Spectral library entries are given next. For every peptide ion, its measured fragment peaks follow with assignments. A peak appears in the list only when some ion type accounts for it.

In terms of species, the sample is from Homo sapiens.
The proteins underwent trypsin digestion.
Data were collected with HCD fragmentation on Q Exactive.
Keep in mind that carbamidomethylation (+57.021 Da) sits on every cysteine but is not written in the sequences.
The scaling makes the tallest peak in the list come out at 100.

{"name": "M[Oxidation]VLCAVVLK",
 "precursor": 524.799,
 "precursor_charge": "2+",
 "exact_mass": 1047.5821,
 "masses": [129.1026, 130.0866, 133.0432, 147.1130, 183.1132, 219.1162, 242.1862, 247.1114, 260.1973, 270.1813, 296.1976, 331.1436, 345.1590, 359.2663, 360.1953, 430.2093, 444.2275, 458.3343, 492.7992, 529.3715, 626.3333, 689.4010, 802.4855, 901.5474],
 "heights": [33, 18, 3, 38, 7, 100, 2, 21, 22, 5, 6, 17, 14, 15, 11, 10, 14, 7, 9, 8, 6, 21, 34, 4],
 "ann": ["y_1-H2O", "y_1-NH3", "imm. C(cam)", "y_1", "b_2-CH4SO", "a_2", "y_2-H2O", "b_2", "y_2", "internal AVV", "b_3-CH4SO", "internal CAV", "internal LCA", "y_3", "b_3", "internal CAVV", "internal VLCA", "y_4", "precursor-CH4SO^2", "y_5", "b_6-CH4SO", "y_6", "y_7", "y_8"]}
Match probability: 0.99